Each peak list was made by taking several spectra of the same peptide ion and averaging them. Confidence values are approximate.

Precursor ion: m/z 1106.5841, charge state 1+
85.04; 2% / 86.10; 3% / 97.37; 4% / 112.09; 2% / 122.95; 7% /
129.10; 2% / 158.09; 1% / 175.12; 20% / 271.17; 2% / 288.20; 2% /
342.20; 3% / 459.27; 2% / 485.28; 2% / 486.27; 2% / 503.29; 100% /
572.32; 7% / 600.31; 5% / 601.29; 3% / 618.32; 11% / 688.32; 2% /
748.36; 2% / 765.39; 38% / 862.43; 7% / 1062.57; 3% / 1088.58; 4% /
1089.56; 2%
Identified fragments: 175.12 y1, 288.20 y2, 503.29 y5, 618.32 y6, 765.39 y7, 342.20 b3, 485.28 y5-H2O, 486.27 y5-NH3, 600.31 y6-H2O, 601.29 y6-NH3, 748.36 y7-NH3, 1089.56 precursor-NH3, 86.10 L/I immonium, 112.09 R-NH3 immonium
ID: LIDFN(deam)GGTLR 0.99
Elemental formula: C49H79N13O16 | Calculated monoisotopic mass: 1105.5768 Da | Intensity explained: 82% | Protein: Cytosol non-specific dipeptidase (pepD, P15288) | Protein positions: 246-255 | Taxon: Escherichia coli | Residues whose order the peaks leave open: L1-D3, G6-T8

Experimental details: The origin of the sample is Escherichia coli. Peptide fragmentation: HCD.